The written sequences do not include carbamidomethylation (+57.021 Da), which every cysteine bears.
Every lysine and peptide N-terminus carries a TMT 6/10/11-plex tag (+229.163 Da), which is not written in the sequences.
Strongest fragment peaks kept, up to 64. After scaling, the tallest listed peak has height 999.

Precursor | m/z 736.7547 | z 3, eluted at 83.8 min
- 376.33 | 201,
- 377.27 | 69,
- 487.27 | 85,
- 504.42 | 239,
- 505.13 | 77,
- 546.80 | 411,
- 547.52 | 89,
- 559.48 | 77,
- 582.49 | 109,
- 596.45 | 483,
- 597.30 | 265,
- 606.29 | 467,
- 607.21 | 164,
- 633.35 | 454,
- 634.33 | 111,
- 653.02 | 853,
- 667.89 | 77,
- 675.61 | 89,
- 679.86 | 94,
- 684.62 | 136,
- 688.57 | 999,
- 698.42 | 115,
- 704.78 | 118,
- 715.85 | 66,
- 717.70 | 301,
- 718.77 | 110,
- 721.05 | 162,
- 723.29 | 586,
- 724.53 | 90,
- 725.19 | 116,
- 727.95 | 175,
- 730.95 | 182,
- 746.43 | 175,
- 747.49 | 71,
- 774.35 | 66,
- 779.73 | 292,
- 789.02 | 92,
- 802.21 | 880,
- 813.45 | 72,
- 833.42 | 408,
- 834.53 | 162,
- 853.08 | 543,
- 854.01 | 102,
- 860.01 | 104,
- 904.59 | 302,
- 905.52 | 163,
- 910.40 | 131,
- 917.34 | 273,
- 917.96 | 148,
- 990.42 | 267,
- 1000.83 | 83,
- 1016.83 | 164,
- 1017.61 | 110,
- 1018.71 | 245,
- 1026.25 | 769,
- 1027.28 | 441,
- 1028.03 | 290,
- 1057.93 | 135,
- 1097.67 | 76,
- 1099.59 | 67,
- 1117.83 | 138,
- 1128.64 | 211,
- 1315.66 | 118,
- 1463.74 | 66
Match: CTDKEVLASLEQK (confidence 0.99)
Elemental formula: C87[13C]12H169N20[15N]3O30S
Theoretical neutral mass: 2207.2440 Da
Precursor mass error: -0.8 ppm
Matched intensity: 55%
Cleavages seen: 11 of 12
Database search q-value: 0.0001
Source protein: Actin filament-associated protein 1-like 2 (AFAP1L2, Q8N4X5)
Position in protein: 703-715
Taxon: Homo sapiens
Precursor neutral mass: 2207.242 Da
Order not fixed by the main ion series: K4-E5
Ion assignments: y(1) 376.33, y(1) M+1 377.27, y(2)-NH3 487.27, y(2) 504.42, b(5)++ 546.80, b(6)++ 596.45, b(3) 606.29, b(3) M+1 607.21, y(3) 633.35, y(3) M+1 634.33, b(7)++ 653.02, b(8)-NH3++ or b(8)-H2O++ 679.86, b(8)++ 688.57, precursor-H2O+++ 730.95, y(4) 746.43, y(4) M+1 747.49, y(10)++ 802.21, y(5) 833.42, y(5) M+1 834.53, b(11)++ 853.08, y(11)++ 860.01, y(6) 904.59, y(6) M+1 905.52, y(12)++ 910.40, b(12)++ 917.34, y(8)-NH3 1099.59

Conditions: Material from Homo sapiens was analysed. Conditions of this sample: fraction: 5. Proteins were proteolysed with trypsin. MS/MS on Orbitrap Fusion Lumos, fragmentation by CID. Fragments were measured at unit resolution, so match them within 0.5 m/z.